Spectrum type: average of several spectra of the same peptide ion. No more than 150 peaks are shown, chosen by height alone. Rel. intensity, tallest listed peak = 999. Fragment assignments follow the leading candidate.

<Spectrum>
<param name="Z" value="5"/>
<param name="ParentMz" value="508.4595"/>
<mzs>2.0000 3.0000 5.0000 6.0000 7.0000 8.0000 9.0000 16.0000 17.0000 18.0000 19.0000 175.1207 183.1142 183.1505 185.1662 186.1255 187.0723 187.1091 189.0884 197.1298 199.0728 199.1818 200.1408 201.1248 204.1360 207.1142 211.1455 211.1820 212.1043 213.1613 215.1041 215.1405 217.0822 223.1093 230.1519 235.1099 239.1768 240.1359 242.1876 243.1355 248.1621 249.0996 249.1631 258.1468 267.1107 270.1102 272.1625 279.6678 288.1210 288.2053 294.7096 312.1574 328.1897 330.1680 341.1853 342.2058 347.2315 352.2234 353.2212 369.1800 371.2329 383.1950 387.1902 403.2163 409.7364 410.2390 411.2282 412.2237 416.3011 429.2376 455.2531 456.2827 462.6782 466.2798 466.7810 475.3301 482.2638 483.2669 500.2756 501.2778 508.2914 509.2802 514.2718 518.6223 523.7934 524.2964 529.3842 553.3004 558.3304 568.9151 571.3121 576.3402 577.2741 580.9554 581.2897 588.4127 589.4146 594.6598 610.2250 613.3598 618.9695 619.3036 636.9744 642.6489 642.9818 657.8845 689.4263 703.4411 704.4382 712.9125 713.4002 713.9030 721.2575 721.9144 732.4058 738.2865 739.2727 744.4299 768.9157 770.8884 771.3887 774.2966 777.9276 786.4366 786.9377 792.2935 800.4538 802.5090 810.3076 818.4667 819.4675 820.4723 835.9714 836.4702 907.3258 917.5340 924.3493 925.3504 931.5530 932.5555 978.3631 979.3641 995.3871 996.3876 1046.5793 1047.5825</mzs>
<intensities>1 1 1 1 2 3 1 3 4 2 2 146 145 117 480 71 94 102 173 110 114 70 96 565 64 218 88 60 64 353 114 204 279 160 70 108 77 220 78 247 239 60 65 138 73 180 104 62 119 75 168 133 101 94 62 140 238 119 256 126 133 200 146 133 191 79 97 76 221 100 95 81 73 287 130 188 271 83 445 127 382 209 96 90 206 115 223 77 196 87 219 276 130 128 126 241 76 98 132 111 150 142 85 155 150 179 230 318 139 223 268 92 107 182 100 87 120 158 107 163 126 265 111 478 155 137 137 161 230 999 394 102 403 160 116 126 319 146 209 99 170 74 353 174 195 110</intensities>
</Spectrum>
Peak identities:
248.16,y2 +TK
347.23,y3 +V
475.33,y4 +K
588.41,y5 +L
294.71,y5(2+)
703.44,y6 +D
352.22,y6(2+)
818.47,y7 +D
409.74,y7(2+)
931.55,y8 +I
466.28,y8(2+)
1046.58,y9 +D
523.79,y9(2+)
770.89,y14(2+)
580.96,y16(3+) +AE
618.97,y17(3+) +N
642.65,y18(3+) +A
213.16,b2 +VL
342.21,b3 +E
429.24,b4 +S
500.28,b5 +A
613.36,b6 +I
230.15,y2-H2O
800.45,y7-H2O
411.23,b4-H2O
482.26,b5-H2O
185.17,a2
270.11,internal ESA-H2O
272.16,internal SAI
288.12,internal ESA
312.16,internal LES-H2O
330.17,internal LES
456.28,internal DLKV
249.16,y2 M+1
410.24,y7(2+) M+1
466.78,y8(2+) M+1
483.27,b5-H2O M+1
501.28,b5 M+1
524.30,y9(2+) M+1
581.29,y16(3+) M+1
589.41,y5 M+1
619.30,y17(3+) M+1
642.98,y18(3+) M+1
704.44,y6 M+1
771.39,y14(2+) M+1
819.47,y7 M+1
820.47,y7 M+2
932.56,y8 M+1
1047.58,y9 M+1
Possible peptides:
- VLESAIANAEHNDGADIDDLKVTK (99%)
Elemental formula: C107H176N30O41
Theoretical neutral mass: 2537.2609 Da
Matched intensity: 40%

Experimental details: The biological source of the sample is Escherichia coli. Note that fragmentation was by HCD.